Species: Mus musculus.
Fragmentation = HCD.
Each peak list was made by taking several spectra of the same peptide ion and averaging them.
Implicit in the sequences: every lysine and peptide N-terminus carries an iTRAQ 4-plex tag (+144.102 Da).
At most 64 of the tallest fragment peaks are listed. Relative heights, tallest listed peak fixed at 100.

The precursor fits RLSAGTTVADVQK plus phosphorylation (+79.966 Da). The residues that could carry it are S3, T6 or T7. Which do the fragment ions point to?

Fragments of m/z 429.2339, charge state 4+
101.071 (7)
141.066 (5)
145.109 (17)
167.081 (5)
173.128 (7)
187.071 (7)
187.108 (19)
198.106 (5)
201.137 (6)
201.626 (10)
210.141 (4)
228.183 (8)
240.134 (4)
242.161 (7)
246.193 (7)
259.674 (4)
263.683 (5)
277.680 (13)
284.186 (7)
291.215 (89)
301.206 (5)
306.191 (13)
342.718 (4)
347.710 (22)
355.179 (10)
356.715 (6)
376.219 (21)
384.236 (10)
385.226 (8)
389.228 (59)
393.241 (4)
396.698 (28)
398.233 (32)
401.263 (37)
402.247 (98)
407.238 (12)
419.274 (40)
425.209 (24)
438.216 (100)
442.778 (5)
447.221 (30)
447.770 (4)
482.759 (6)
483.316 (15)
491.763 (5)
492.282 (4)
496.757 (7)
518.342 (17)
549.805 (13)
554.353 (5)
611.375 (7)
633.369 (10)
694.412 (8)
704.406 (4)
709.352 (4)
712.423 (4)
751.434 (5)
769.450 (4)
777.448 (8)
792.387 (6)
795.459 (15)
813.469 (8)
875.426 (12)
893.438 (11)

The site turns out to be S3: RLS[+79.9663]AGTTVADVQK. S3, not T6, is consistent with b5²⁺ at 355.179 and b5 at 709.352. b5²⁺ at 355.179 and b5 at 709.352: consistent with S3, not with T7.

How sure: secure, 99%
What each peak is: 291.215 [y1]; 419.274 [y2]; 210.141 [y2²⁺]; 518.342 [y3]; 259.674 [y3²⁺]; 633.369 [y4]; 704.406 [y5]; 709.352 [b5]; 355.179 [b5²⁺]; 401.263 [y2-H2O]; 201.626 [y2-NH3²⁺]; 483.316 [b3-H3PO4]; 242.161 [b3-H3PO4²⁺]; 554.353 [b4-H3PO4]; 277.680 [b4-H3PO4²⁺]; 611.375 [b5-H3PO4]; 306.191 [b5-H3PO4²⁺]; 712.423 [b6-H3PO4]; 792.387 [b6-H2O]; 356.715 [b6-H3PO4²⁺]; 396.698 [b6-H2O²⁺]; 813.469 [b7-H3PO4]; 893.438 [b7-H2O]; 407.238 [b7-H3PO4²⁺]; 447.221 [b7-H2O²⁺]; 496.757 [b8-H2O²⁺]; 549.805 [b10-H3PO4²⁺]; 187.071 [internal-AD]; 101.071 [immonium Q]; 145.109 [whole tag]